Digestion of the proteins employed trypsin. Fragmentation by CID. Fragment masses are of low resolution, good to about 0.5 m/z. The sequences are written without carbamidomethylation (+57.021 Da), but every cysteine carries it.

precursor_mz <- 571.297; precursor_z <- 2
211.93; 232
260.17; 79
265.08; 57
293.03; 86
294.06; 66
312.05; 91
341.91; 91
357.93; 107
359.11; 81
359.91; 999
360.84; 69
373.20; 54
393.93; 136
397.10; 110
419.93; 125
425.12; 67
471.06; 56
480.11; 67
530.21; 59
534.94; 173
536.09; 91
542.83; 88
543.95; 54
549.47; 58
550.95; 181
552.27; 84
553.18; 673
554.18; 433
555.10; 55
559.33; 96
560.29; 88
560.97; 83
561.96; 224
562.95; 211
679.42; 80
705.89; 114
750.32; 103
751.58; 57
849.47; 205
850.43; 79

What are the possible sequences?
YEVAQAAYVK - high

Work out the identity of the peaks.
* 849.47 = y8
* 750.32 = y7
* 293.03 = b2
* 679.42 = y6
* 850.43 = y8 M+1
* 425.12 = y8(2+)
* 480.11 = y4
* 265.08 = a2

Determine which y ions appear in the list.
y4, y6, y7 and y8.

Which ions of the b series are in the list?
b2.